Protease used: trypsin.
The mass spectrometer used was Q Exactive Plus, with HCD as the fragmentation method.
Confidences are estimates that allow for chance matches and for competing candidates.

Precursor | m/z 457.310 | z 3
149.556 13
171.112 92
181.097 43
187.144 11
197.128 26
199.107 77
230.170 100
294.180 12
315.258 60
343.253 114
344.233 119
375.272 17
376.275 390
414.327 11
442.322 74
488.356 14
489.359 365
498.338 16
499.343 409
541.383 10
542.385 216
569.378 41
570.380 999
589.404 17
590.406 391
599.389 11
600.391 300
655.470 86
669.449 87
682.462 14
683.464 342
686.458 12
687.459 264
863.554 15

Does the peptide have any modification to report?
Modified: yes (a TMT 6/10/11-plex tag on the N-terminus and a TMT 6/10/11-plex tag on K9).

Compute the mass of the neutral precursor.
Mass (neutral) 1368.908 Da, computed as (m/z − 1.00728) × 3.

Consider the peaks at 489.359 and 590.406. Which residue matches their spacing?
The difference is 101.047, which corresponds to threonine (T), residue mass 101.048.

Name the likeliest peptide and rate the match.
[+229.1629]-IVGALPTIK[+229.1629]
Certainty: near certain, 99%

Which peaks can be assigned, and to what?
171.11: internal PT-CO
181.10: internal PT-H2O
199.11: internal PT
230.17: intact tag
315.26: a1
343.25: b1
344.23: y4²⁺
376.28: y1
414.33: a2
442.32: b2
489.36: y2
499.34: b3
542.39: a4
570.38: b4
590.41: y3
655.47: a5
669.45: y4-H2O
683.46: b5
687.46: y4
863.55: b7-H2O

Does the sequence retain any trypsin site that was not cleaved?
There are none.

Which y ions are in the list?
y1, y2, y3 and y4.

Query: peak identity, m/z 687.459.
The ion y4 gives the peak at m/z 687.459; it corresponds to the last 4 residues (PTIK), charge 1+.

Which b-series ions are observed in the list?
b1, b2, b3, b4 and b5.